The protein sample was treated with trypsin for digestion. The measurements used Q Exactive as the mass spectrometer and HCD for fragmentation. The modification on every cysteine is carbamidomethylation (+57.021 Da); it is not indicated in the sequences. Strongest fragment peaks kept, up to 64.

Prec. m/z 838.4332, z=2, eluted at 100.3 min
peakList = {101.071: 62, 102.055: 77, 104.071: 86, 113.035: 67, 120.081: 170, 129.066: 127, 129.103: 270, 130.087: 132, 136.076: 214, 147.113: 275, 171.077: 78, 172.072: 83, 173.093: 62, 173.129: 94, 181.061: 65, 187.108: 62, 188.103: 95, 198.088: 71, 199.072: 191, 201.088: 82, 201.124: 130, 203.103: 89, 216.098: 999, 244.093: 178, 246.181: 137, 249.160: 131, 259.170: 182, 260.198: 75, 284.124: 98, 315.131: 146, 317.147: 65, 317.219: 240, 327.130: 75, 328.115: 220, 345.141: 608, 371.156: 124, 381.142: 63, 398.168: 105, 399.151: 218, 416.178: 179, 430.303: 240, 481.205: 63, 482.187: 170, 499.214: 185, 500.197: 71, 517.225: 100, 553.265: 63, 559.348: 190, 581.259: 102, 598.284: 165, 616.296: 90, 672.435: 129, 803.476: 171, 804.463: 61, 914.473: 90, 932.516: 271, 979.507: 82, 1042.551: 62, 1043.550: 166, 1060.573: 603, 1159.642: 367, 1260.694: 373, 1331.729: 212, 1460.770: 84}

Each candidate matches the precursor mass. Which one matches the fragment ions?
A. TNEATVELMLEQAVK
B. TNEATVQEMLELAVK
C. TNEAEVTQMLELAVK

TNEATVQEMLELAVK, candidate B.

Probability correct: 0.99
Assigned peaks: 147.113 -> y_1, 246.181 -> y_2, 317.219 -> y_3, 430.303 -> y_4, 559.348 -> y_5, 672.435 -> y_6, 803.476 -> y_7, 932.516 -> y_8, 1060.573 -> y_9, 1159.642 -> y_10, 1260.694 -> y_11, 1331.729 -> y_12, 1460.770 -> y_13, 216.098 -> b_2, 345.141 -> b_3, 416.178 -> b_4, 517.225 -> b_5, 616.296 -> b_6, 129.103 -> y_1-H2O, 130.087 -> y_1-NH3, 1043.550 -> y_9-NH3, 198.088 -> b_2-H2O, 199.072 -> b_2-NH3, 327.130 -> b_3-H2O, 328.115 -> b_3-NH3, 398.168 -> b_4-H2O, 399.151 -> b_4-NH3, 499.214 -> b_5-H2O, 500.197 -> b_5-NH3, 598.284 -> b_6-H2O, 188.103 -> a_2, 317.147 -> a_3, 173.093 -> internal-AT, 173.129 -> internal-TV-CO, 201.088 -> internal-EA, 201.124 -> internal-TV, 244.093 -> internal-NE, 315.131 -> internal-NEA, 101.071 -> immonium Q, 102.055 -> immonium E